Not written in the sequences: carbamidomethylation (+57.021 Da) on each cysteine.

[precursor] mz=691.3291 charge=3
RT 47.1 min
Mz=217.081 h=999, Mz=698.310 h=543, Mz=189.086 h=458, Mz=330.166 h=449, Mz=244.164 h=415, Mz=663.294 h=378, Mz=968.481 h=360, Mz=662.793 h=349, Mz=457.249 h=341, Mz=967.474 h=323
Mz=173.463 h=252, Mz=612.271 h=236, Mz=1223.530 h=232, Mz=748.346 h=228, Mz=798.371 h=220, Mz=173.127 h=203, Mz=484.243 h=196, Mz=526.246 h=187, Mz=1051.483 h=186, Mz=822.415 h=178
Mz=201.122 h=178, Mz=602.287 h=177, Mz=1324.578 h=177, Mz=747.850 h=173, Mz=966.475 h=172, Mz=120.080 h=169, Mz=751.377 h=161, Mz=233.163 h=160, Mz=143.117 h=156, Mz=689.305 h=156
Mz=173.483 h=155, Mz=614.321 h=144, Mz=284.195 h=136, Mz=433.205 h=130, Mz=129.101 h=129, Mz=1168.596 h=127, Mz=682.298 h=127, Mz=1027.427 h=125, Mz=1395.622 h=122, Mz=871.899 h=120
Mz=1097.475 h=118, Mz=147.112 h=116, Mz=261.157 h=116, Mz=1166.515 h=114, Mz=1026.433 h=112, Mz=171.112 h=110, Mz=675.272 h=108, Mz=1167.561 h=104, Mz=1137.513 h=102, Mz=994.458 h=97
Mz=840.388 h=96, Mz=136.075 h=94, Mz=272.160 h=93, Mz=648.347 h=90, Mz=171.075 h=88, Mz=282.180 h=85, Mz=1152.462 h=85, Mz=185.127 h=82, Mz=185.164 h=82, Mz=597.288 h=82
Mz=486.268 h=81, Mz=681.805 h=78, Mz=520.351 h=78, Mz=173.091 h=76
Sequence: SELFTVATGDGGDAHQNQPK
How sure: almost certain, 99%
Chemical formula: C87H134N26O33; Calculated mass: 2070.9607 Da; Intensity explained: 66%; Bond coverage: 16 of 19; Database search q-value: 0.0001; Source protein: Aquaporin-8-like protein (ROHU_033892, A0A498L8T1); Position in protein: 8-27; Taxon: Labeo rohita
Marked peaks: 147.112 = y(1); 244.164 = y(2); 486.268 = y(4); 614.321 = y(5); 751.377 = y(6); 822.415 = y(7); 994.458 = y(9); 1051.483 = y(10); 526.246 = y(10) 2+; 1166.515 = y(11); 1223.530 = y(12); 612.271 = y(12) 2+; 1324.578 = y(13); 662.793 = y(13) 2+; 1395.622 = y(14); 698.310 = y(14) 2+; 747.850 = y(15) 2+; 798.371 = y(16) 2+; 871.899 = y(17) 2+; 217.081 = b(2); 330.166 = b(3); 129.101 = y(1)-H2O; 689.305 = y(14)-H2O 2+; 189.086 = a(2); 143.117 = internal-VA-CO; 171.112 = internal-VA; 173.091 = internal-AT; 173.127 = internal-TV-CO; 201.122 = internal-TV; 233.163 = internal-LF-CO; 261.157 = internal-LF; 272.160 = internal-TVA; 120.080 = Imm-F; 663.294 = y(13) 2+ iso1; 748.346 = y(15) 2+ iso1

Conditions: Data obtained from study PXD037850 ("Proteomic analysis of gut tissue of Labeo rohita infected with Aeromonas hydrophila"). Sample: Labeo rohita. Sample details: material: intestine tissue; treatment: vehicle (PBS injection); time: 48 hours post infection. The enzyme used for digestion was trypsin. Fragment spectra were generated by HCD and measured on Orbitrap Fusion.